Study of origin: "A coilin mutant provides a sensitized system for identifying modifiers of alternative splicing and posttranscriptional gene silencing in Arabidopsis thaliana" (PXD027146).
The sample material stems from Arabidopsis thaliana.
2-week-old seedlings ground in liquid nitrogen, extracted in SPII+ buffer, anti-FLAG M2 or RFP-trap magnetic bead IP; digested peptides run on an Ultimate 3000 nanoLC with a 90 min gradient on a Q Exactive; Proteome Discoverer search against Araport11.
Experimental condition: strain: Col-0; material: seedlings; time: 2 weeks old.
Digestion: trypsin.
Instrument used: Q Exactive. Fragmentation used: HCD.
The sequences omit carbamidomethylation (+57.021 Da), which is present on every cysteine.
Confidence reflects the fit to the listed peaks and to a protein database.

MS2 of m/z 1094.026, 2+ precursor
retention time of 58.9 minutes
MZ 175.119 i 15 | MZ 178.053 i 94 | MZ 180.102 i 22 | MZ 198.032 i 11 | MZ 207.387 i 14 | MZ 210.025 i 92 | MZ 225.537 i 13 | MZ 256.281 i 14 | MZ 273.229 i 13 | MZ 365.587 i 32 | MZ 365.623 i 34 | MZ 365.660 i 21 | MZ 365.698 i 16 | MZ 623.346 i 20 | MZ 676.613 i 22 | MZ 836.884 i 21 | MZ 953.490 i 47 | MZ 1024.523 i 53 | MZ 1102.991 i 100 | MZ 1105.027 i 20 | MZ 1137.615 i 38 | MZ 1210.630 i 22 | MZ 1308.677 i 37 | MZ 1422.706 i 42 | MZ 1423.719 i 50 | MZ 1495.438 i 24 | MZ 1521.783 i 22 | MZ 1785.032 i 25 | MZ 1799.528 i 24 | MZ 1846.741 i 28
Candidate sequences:
1. LM[+15.9949]SCGTVNGNLAGCIAYLTR (confidence 90%)
Modified residues: oxidation on M2
Elemental formula: C90H151N27O30S3
Bond coverage: 8 of 19
Measured neutral mass: 2186.037 Da
Specificity: one end was not made by the enzyme
Marked peaks: y1 (175.119), y5 (623.346), y8 (953.490), y9 (1024.523), y10 (1137.615), y12 (1308.677), y13 (1422.706), y13 iso1 (1423.719), y14 (1521.783)